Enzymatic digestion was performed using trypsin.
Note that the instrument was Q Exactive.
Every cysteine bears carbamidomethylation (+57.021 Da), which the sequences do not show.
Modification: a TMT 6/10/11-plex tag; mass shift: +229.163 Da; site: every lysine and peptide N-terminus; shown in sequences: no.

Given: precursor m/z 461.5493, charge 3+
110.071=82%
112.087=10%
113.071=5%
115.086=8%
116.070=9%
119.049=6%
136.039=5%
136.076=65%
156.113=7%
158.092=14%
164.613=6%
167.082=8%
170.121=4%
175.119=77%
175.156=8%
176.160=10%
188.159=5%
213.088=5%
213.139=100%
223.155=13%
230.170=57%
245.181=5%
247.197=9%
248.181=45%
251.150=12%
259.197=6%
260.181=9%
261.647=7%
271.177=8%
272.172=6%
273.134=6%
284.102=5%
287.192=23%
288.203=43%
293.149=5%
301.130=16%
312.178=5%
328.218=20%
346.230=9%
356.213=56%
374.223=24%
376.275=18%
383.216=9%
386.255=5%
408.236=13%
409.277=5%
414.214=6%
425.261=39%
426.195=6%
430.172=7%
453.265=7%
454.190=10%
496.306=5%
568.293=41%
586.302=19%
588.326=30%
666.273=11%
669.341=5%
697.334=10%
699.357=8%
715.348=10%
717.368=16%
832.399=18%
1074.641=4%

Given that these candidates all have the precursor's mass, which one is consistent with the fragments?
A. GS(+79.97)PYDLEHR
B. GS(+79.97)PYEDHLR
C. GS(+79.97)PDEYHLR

Answer: C (GS(+79.97)PDEYHLR).

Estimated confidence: very strong, 99%
What each peak is: y1 = 175.119; y2 = 288.203; y3 = 425.261; y4 = 588.326; y5 = 717.368; y6 = 832.399; b1 = 287.192; b2 = 454.190; b4 = 666.273; y1-NH3 = 158.092; y2-NH3 = 271.177; y3-NH3 = 408.236; y5-H2O = 699.357; b2-H3PO4 = 356.213; b3-H3PO4 = 453.265; b4-H3PO4 = 568.293; b5-H3PO4 = 697.334; a1 = 259.197; a2 = 426.195; int. PD = 213.088; int. HL-CO = 223.155; int. HL = 251.150; int. YH-CO = 273.134; int. YH = 301.130; int. YHL = 414.214; int. EYH = 430.172; imm H = 110.071; imm R-NH3 = 112.087; imm Y = 136.076; cleaved tag = 230.170